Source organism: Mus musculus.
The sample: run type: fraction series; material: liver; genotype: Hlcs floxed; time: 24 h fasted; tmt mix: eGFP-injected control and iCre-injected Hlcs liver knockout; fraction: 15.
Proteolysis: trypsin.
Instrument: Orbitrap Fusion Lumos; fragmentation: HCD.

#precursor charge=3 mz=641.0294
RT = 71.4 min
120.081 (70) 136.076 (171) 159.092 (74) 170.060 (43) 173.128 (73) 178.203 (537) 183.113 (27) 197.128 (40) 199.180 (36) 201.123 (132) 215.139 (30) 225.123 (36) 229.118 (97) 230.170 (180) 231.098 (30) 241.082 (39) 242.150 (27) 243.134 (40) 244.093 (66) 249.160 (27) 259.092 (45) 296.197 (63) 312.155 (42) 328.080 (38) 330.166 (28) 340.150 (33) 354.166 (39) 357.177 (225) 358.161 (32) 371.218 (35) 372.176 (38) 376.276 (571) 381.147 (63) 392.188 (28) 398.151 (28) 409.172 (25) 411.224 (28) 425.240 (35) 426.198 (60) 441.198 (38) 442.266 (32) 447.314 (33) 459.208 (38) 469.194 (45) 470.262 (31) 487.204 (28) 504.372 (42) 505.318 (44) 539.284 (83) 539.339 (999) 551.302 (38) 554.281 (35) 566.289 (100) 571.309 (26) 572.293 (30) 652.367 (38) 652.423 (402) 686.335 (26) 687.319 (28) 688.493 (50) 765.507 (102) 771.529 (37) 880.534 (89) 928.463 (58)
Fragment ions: y2 539.34 | y1 376.28 | y3 652.42 | b3 357.18 | intact tag 230.17 | Y immonium 136.08 | a2 201.12 | y4 765.51 | b2 229.12 | y5 880.53 | b5-H2O 539.28 | DQ internal 244.09 | b8 928.46 | EE internal 259.09 | SIE-H2O internal 312.16 | IE internal 243.13 | EE-H2O internal 241.08 | IEE-H2O internal 354.17 | IEE internal 372.18 | b6-H2O 652.37 | SIEE internal 459.21 | IE-H2O internal 225.12 | b3-NH3 340.15 | a4 442.27 | ELD internal 358.16 | b4 470.26 | EE-CO internal 231.10 | IE-CO internal 215.14 | EELD internal 487.20 | SIE internal 330.17 | QI internal 242.15
Likeliest peptide: IDQISIEELDIIYK(tmt)
Confidence: very high
Modified residues: a TMT 6/10/11-plex tag on K14 | Calculated mass: 1920.0659 Da | Matched intensity: 67% | Bond coverage: 9 of 13 | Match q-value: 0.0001 | Protein: Developmentally-regulated GTP-binding protein 1 (Drg1, P32233) | Taxon: Mus musculus | Precursor neutral mass: 1920.066 Da